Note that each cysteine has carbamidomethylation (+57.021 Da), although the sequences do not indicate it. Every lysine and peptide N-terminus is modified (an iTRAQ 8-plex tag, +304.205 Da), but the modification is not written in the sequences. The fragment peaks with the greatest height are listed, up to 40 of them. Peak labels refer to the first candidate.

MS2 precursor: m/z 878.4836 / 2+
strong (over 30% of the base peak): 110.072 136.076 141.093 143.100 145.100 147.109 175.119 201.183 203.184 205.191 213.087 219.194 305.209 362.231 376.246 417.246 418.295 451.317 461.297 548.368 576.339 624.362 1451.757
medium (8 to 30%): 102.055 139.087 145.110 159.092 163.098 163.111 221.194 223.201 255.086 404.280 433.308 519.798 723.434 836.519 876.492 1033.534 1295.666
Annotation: {"y1 +R": 175.119, "y3 +LE": 417.246, "y9": 1033.534, "y11 +YV": 1295.666, "b1 +G": 362.231, "b2 +V": 461.297, "b3 +Y": 624.362, "b4 +V": 723.434, "b5 +L": 836.519, "a2": 433.308, "immonium E": 102.055, "immonium Y": 136.076}
Best hit: GVYVLMSGLDLER [0.99]
Mods: only the fixed ones
Mass error: -1.0 ppm
Matched intensity: 32%
Cleavages seen: 7 of 12

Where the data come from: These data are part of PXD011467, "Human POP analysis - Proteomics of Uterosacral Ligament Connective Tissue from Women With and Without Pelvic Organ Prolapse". The sample was sourced from Homo sapiens. Experimental condition: material: uterosacral ligament connective tissue. The protein sample was treated with trypsin for digestion. Instrument = Q Exactive.